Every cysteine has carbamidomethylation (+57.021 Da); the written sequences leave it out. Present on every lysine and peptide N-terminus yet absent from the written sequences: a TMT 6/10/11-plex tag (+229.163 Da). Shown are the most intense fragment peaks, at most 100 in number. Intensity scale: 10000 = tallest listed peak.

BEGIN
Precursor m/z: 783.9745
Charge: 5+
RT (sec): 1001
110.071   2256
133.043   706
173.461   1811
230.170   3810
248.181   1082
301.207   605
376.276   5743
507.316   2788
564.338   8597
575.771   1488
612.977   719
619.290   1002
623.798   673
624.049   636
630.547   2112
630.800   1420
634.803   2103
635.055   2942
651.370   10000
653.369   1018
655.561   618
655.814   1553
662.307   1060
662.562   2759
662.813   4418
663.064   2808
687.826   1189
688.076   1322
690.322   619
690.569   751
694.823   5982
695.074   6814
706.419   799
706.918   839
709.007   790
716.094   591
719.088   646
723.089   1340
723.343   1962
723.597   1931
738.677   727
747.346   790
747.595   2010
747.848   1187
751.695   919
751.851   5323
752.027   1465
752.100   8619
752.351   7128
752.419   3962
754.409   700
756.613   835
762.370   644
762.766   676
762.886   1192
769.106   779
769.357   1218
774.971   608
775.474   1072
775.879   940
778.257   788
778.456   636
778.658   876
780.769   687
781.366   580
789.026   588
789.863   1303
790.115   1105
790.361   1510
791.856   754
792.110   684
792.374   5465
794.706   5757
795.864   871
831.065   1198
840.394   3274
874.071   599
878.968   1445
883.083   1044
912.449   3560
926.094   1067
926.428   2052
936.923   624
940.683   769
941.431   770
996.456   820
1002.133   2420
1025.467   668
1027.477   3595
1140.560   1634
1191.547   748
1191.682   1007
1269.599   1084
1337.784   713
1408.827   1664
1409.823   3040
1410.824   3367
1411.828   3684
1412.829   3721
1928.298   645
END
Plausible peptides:
1. AASMSN[Deamidated]RSDKAEEQCQEHQELDCTSGMK (85%)
Modifications: deamidation on N6
Formula: C148[13C]12H262N43[15N]3O59S4
Calculated mass: 3914.8112 Da
Mass error: +6.4 ppm
Intensity explained: 38%
Bonds covered: 17 of 27
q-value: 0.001
Protein: A-kinase anchor protein 4 (AKAP4, Q5JQC9)
Protein's organism: Homo sapiens
Observed mass: 3914.836 Da
Peak identities: 651.370 [y(4)], 564.338 [y(3)], 794.706 [b(17)^3], 376.276 [y(1)], 792.374 [b(6)], 752.419 [y(5)], 230.170 [tag ion], 1027.477 [y(7)], 912.449 [y(6)], 840.394 [b(18)^3], 507.316 [y(2)], 1002.133 [b(22)^3], 110.071 [immonium H], 926.428 [b(20)^3 M+1], 1140.560 [y(8)], 575.771 [b(9)^2], 752.027 [b(16)^3 M+1], 1269.599 [y(9)], 926.094 [b(20)^3], 883.083 [b(19)^3], 751.695 [b(16)^3], 709.007 [b(15)^3], 1191.547 [b(17)^2], 612.977 [b(13)^3], 133.043 [immonium C(cam)], 690.322 [y(10)-18^2], 301.207 [b(1)]

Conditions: The sample derives from Homo sapiens. Digest: trypsin. Run on Orbitrap Fusion, fragmented with HCD.